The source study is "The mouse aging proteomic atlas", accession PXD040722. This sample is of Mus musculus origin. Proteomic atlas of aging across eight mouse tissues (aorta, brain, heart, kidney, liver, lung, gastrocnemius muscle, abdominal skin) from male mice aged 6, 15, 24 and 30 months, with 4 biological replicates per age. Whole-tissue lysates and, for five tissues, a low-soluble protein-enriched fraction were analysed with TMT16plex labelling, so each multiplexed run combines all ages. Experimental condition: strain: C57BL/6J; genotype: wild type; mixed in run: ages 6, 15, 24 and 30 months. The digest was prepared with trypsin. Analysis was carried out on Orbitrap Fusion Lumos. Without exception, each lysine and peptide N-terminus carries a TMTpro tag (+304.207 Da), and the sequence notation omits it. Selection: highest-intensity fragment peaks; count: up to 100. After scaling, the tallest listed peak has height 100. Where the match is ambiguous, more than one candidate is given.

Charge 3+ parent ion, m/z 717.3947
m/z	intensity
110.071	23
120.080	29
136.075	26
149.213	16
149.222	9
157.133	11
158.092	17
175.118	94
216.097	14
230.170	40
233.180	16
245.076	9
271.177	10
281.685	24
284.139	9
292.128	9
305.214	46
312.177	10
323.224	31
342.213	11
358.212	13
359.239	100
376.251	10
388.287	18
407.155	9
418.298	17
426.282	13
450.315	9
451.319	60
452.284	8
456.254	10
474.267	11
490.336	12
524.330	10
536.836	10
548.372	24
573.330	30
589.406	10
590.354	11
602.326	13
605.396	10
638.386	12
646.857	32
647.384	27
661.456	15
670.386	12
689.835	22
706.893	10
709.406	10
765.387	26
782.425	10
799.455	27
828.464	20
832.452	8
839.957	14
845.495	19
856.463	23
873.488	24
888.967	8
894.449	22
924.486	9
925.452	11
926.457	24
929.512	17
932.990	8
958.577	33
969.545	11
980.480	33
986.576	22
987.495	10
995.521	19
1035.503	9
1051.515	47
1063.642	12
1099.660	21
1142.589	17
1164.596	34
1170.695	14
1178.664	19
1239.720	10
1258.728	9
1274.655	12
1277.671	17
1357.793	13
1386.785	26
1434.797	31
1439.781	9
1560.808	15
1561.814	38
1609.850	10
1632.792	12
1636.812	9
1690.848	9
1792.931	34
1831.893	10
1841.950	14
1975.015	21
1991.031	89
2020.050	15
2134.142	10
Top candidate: REPWLLASQYQDAIR
Probability correct: 0.99
PTMs: only the fixed ones
Chemical formula: C91[13C]7H153N25[15N]2O27
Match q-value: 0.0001
Observed mass: 2149.162 Da
Annotated peaks:
mz,ion
136.075,Y immonium
158.092,y1-NH3
175.118,y1
271.177,y2-NH3
305.214,whole tag
342.213,y3-NH3
359.239,y3
407.155,YQD internal
456.254,y4-H2O
474.267,y4
573.330,b2-NH3
590.354,b2
602.326,y5
670.386,b3-NH3
765.387,y6
845.495,a4
856.463,b4-NH3
873.488,b4
958.577,a5
969.545,b5-NH3
980.480,y8
986.576,b5
1051.515,y9
1099.660,b6
1164.596,y10
1170.695,b7
1239.720,b8-H2O
1277.671,y11
1560.808,y13